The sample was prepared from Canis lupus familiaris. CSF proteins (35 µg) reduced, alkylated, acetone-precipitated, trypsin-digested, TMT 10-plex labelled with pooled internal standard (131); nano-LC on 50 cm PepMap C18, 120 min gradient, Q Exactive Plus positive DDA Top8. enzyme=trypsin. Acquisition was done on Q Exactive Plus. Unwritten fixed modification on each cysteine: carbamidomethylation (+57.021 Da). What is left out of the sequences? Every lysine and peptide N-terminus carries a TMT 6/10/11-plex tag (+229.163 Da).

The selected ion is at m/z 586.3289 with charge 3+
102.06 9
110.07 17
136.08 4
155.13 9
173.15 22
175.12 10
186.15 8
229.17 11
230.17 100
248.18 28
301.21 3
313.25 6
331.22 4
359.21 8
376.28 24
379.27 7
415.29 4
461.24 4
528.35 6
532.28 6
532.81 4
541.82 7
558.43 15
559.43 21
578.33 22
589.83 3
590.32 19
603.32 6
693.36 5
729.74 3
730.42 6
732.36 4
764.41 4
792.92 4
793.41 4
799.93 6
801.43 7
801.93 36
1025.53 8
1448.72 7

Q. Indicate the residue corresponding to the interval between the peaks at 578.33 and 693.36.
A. The step is 115.03; asparagine (N) with deamidation has residue mass 115.03 and matches it.

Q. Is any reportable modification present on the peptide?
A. Yes. What should be reported: deamidation on N6.

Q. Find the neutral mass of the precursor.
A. The calculation (m/z − 1.00728) × 3 returns 1755.965 Da.

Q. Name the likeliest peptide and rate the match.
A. EANYKN(+0.98)SDK
Confidence: near certain, 98%
Next best: none

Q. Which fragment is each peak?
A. y1 at 376.28; y3 at 578.33; y4 at 693.36; b1 at 359.21; b5^2 at 532.81; b6^2 at 590.32; a1 at 331.22; immonium E at 102.06; immonium Y at 136.08; intact tag at 230.17

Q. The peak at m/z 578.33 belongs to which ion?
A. For m/z 578.33, the assignment is y3: the last 3 residues (SDK), charge 1+.